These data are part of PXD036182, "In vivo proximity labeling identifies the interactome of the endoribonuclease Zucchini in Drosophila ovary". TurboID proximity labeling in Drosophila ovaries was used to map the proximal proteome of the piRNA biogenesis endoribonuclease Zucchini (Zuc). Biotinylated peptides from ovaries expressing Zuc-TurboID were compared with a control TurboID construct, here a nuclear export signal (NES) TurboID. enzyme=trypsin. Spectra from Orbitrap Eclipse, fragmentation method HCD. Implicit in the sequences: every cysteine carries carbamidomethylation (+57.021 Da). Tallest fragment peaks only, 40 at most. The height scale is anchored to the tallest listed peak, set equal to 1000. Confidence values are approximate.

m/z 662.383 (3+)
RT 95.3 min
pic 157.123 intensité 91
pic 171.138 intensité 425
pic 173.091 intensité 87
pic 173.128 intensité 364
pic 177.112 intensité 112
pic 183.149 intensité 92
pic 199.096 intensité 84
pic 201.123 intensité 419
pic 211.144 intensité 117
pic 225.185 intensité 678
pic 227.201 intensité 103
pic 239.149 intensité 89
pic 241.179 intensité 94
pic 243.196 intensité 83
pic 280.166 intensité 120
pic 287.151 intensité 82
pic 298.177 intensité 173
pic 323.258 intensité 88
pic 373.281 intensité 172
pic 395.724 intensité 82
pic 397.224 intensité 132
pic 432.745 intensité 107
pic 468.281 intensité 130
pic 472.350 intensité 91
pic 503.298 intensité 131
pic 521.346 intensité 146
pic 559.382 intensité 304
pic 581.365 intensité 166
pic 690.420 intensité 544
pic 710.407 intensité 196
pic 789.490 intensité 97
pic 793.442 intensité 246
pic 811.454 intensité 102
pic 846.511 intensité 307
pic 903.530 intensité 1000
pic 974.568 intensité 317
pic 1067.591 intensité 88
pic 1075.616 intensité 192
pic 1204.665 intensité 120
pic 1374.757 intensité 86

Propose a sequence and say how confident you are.
VTPLSLGIETAGGVMSVLIK [0.99]

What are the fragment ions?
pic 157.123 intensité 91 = ?
pic 171.138 intensité 425 = ?
pic 173.091 intensité 87 = int. TA
pic 173.128 intensité 364 = a(2)
pic 177.112 intensité 112 = ?
pic 183.149 intensité 92 = int. PL-CO
pic 199.096 intensité 84 = ?
pic 201.123 intensité 419 = b(2)
pic 211.144 intensité 117 = int. PL
pic 225.185 intensité 678 = ?
pic 227.201 intensité 103 = ?
pic 239.149 intensité 89 = ?
pic 241.179 intensité 94 = ?
pic 243.196 intensité 83 = ?
pic 280.166 intensité 120 = b(3)-H2O
pic 287.151 intensité 82 = ?
pic 298.177 intensité 173 = b(3)
pic 323.258 intensité 88 = ?
pic 373.281 intensité 172 = y(3)
pic 395.724 intensité 82 = ?
pic 397.224 intensité 132 = ?
pic 432.745 intensité 107 = ?
pic 468.281 intensité 130 = int. PLSLG
pic 472.350 intensité 91 = y(4)
pic 503.298 intensité 131 = ?
pic 521.346 intensité 146 = ?
pic 559.382 intensité 304 = y(5)
pic 581.365 intensité 166 = int. PLSLGI
pic 690.420 intensité 544 = y(6)
pic 710.407 intensité 196 = ?
pic 789.490 intensité 97 = y(7)
pic 793.442 intensité 246 = ?
pic 811.454 intensité 102 = ?
pic 846.511 intensité 307 = y(8)
pic 903.530 intensité 1000 = y(9)
pic 974.568 intensité 317 = y(10)
pic 1067.591 intensité 88 = ?
pic 1075.616 intensité 192 = y(11)
pic 1204.665 intensité 120 = y(12)
pic 1374.757 intensité 86 = y(14)

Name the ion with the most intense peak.
At m/z 903.530 the ion is y(9), which denotes the last 9 residues (GGVMSVLIK), charge 1+.

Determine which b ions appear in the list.
b2 and b3.

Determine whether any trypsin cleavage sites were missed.
Count: 0.

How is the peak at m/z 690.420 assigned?
The peak at m/z 690.420 comes from y(6), that is, the last 6 residues (MSVLIK), charge 1+.